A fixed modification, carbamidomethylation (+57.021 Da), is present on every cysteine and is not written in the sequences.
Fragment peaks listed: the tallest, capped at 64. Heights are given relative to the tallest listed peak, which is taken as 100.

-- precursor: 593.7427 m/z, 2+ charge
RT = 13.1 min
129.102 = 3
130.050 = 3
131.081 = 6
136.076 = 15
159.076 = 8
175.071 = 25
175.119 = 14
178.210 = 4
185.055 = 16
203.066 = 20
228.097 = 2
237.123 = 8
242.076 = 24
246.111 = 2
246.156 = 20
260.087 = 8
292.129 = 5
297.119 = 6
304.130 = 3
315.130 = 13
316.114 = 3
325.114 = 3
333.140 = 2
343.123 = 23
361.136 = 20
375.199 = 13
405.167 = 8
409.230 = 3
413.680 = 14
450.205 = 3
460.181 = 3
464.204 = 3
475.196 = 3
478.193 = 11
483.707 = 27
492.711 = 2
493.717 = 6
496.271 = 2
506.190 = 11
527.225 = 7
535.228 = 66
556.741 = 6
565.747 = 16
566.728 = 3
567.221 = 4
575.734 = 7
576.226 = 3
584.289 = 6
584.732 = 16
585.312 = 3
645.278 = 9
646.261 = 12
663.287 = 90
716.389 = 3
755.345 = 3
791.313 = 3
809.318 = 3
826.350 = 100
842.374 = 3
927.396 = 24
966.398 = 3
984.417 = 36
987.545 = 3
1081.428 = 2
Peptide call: DSGTYQCEAR
P(correct): 0.99
Mods: only the fixed ones; Explained intensity: 82%; Backbone bonds with an ion: 8 of 9; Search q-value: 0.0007; Precursor neutral mass: 1185.471 Da; Peptide ends: one end was not made by the enzyme; Residues the ladder does not order: D1-S2
Peak labels: y6 = 826.35; y5 = 663.29; y4 = 535.23; y8 = 984.42; y8-18^2+ = 483.71; a2 = 175.07; y7 = 927.40; b3-18 = 242.08; b4-18 = 343.12; b2 = 203.07; y2 = 246.16; b4 = 361.14; parent-18^2+ = 584.73; b2-18 = 185.06; immonium Y = 136.08; y6^2+ = 413.68; y1 = 175.12; y3 = 375.20; y5-17 = 646.26; b5-18 = 506.19; y5-18 = 645.28; b3 = 260.09; int. GT = 159.08; y6-17^2+ = 405.17; y9-18^2+ = 527.23; int. GT-28 = 131.08; int. YQ = 292.13; int. GTYQ = 450.21; y6-17 = 809.32; y7^2+ = 464.20; y8^2+ = 492.71; a4 = 333.14; int. SGT = 246.11; int. SGT-18 = 228.10

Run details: Which instrument and fragmentation? Orbitrap Fusion ETD and HCD. Material: synthetic peptides.